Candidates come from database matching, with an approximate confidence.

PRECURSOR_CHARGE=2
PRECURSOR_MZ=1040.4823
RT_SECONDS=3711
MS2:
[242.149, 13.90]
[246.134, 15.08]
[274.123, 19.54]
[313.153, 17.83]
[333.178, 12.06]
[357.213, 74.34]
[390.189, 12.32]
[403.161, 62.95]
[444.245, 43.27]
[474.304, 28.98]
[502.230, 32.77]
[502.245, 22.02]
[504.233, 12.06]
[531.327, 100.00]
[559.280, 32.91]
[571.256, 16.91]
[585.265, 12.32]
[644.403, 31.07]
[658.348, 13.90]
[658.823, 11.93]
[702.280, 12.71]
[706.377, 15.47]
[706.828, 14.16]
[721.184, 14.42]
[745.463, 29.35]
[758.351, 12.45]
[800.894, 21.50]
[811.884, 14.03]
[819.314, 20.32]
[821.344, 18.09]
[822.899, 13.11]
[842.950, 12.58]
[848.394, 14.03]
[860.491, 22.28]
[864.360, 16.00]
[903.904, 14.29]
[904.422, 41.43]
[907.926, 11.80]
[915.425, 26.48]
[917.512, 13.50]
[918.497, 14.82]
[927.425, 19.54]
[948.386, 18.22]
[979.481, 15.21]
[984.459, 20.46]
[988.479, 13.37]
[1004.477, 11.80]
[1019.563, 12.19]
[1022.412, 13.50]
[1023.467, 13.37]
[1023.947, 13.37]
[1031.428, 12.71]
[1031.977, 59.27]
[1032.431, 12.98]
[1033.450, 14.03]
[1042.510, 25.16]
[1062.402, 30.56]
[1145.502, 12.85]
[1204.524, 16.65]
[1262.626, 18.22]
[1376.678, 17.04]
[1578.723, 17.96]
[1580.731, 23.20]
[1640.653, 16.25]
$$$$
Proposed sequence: C[Propionamide]VEVSDDQDTGDTLGSVLR
Chance of being right: 99%
Could also be: nothing close
PTMs: propionamide on C1
Chemical formula: C83H138N24O36S
Calculated mass: 2078.9426 Da
Matched intensity: 43%
Bond coverage: 12 of 18
From protein: Ubiquitin-protein ligase E3B (UBE3B, Q7Z3V4)
Order taken from the database: C1-V2, S5-D6, Q8-D9, S16-R19
Annotation: b2 at 274.123 | int LGSV at 357.213 | b3 at 403.161 | y4 at 474.304 | b4 at 502.230 | y5 at 531.327 | b5-H2O at 571.256 | y6 at 644.403 | y7 at 745.463 | b7 at 819.314 | y8 at 860.491 | y17++ at 903.904 | y9 at 917.512 | precursor-NH3++ at 1031.977 | b9 at 1062.402 | y13 at 1376.678 | y15 at 1578.723

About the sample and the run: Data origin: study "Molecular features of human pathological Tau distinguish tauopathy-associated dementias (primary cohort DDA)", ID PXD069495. The sample comes from Homo sapiens. The sample: material: cerebral cortex; clinical group: Alzheimer disease; extract: sarkosyl-insoluble fraction. Digestion of the proteins employed trypsin. What were the spectra measured on? timsTOF Pro.